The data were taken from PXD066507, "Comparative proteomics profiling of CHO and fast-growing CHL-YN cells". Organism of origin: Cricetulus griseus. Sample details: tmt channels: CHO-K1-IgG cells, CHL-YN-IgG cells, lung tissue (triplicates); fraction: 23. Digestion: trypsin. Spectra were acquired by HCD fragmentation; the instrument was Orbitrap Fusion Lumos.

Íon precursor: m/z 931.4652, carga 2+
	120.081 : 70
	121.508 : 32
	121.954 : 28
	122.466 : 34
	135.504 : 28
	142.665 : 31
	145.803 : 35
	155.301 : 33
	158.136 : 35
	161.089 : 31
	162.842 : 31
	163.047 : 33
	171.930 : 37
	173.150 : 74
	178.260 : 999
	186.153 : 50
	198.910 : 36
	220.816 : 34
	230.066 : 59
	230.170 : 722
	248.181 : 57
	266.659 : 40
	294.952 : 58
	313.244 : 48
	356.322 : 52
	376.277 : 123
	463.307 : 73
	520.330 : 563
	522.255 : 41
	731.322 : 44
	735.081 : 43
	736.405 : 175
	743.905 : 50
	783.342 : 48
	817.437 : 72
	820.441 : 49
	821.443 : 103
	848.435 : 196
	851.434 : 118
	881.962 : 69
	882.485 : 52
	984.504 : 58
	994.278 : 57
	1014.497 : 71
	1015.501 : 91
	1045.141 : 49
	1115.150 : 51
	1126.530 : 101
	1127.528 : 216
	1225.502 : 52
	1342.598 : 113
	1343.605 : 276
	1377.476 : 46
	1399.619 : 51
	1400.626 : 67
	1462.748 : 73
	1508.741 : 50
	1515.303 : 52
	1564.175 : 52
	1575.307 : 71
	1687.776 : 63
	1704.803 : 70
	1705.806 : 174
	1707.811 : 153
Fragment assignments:
376.28 y1
463.31 y2
520.33 y3
736.41 y5
851.43 y6
1014.50 y7
848.44 b4
1126.53 b6
1342.60 b8
1399.62 b9
820.44 a4
120.08 immonium F
230.17 tag ion
1015.50 y7 isotope
1400.63 b9 isotope
Candidates, best first:
1. [TMT6plex]-EFNK[Succinyl]YDTDGSK[TMT6plex], 85%
Modifications: a TMT 6/10/11-plex tag on the N-terminus, succinylation on K4 and a TMT 6/10/11-plex tag on K11
Molecular formula: C76[13C]8H126N16[15N]2O29
Calculated mass: 1860.9147 Da
Error: +0.6 ppm
Cleavages seen: 6 of 10
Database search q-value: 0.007
Species: Cricetulus griseus
Observed mass: 1860.916 Da
Stretches of unproven order: E1-K4, T7-D8